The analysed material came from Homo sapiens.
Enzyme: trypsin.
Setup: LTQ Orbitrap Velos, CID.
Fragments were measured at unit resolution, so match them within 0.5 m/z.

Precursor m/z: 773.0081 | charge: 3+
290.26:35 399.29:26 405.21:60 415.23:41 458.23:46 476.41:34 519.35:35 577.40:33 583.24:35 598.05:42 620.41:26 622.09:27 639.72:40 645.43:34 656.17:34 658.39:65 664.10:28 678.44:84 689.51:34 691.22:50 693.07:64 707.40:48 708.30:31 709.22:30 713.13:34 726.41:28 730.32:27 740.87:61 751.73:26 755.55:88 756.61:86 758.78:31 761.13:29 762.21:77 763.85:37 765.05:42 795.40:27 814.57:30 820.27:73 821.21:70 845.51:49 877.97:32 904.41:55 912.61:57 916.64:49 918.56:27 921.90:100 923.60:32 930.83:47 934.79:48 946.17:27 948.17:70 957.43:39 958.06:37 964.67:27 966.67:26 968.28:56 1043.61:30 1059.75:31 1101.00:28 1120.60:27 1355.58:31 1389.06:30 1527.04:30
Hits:
#1 NTEISFQLGEEFDETTADDR - very high
Modified residues: none; Formula: C97H145N25O41; Calculated mass: 2316.0030 Da; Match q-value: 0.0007; Protein: Fatty acid-binding protein, brain (FABP7, O15540); Position in protein: 60-79; Organism: Homo sapiens; Precursor neutral mass: 2316.002 Da
Assigned peaks:
y_2: 290.26
y_3: 405.21
y_4: 476.41
y_5: 577.40
y_6: 678.44
y_11 2+: 664.10
y_12 2+: 693.07
y_16 2+: 930.83
b_4: 458.23
b_12-H2O 2+: 689.51
b_16-H2O 2+: 912.61
b_17-H2O 2+: 948.17
b_14 2+ or b_7: 820.27